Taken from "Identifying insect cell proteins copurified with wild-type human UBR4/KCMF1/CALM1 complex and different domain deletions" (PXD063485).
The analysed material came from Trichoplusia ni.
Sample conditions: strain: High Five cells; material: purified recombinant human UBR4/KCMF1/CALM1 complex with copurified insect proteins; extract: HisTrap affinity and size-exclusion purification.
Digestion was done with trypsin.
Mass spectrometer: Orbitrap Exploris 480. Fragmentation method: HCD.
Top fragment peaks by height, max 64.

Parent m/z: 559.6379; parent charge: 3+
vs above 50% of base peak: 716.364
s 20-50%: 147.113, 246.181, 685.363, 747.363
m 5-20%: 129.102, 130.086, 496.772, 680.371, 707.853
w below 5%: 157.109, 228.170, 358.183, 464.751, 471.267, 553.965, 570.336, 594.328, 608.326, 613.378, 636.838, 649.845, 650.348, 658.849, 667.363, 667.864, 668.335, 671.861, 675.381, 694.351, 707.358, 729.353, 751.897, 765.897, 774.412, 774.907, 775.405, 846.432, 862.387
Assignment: RSNLVDSRTSVTDVK (confident, 99%)
Elemental formula: C68H121N23O26
Theoretical neutral mass: 1675.8853 Da
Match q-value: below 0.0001
From protein: Nucleoporin SEH1 (LOC113505304, A0A7E5WSG7)
Residues: 115-129
Protein's organism: Trichoplusia ni
Matched peaks:
129.102	y1-H2O+
130.086	y1-NH3+
147.113	y1+
228.170	y2-H2O+
246.181	y2+
358.183	b3+
464.751	b8++
471.267	b4+
496.772	y9++
553.965	parent-NH3+++
570.336	b5+
608.326	b11++
649.845	b12-H2O++
650.348	b12-H2O++ M+1
658.849	b12++
668.335	b6-NH3+
685.363	b6+
707.358	b13-H2O++
707.853	b13-NH3++
716.364	b13++
751.897	y14-H2O++
765.897	b14++